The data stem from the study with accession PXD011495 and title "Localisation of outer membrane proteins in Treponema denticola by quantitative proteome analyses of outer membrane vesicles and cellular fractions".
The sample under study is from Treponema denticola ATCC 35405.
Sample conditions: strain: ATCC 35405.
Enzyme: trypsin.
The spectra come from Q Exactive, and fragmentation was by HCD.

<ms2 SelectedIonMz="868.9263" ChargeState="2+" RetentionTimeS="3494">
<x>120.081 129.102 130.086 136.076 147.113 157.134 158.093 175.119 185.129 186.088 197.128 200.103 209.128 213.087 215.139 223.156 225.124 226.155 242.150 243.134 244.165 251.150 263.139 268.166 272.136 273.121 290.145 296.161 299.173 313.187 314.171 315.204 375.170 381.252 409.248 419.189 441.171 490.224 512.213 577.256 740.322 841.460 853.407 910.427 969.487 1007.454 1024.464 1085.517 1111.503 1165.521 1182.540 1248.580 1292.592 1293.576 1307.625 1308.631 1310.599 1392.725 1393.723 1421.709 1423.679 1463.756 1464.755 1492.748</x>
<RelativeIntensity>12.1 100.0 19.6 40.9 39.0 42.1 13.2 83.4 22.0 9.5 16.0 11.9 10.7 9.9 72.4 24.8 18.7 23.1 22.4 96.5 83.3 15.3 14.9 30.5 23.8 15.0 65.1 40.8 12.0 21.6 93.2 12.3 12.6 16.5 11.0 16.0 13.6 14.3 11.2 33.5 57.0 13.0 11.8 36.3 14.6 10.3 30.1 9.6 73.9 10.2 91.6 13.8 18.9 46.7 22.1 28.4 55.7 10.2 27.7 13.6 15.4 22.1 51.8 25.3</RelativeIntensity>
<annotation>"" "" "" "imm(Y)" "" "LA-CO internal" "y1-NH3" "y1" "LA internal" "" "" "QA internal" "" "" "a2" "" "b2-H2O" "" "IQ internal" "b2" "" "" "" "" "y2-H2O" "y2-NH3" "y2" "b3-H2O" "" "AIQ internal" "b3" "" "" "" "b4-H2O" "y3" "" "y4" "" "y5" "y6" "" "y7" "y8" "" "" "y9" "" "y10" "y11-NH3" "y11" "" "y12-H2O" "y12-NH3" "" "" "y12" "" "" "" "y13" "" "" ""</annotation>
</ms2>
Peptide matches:
1) ELAIQASNGIYSAEDR | 0.99
Error: +0.2 ppm | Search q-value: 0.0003 | From protein: Flagellin (TDE_1475, Q73MN3) | Position in protein: 92-107 | Neutral mass: 1735.838 Da | Order not fixed by the main ion series: E1-L2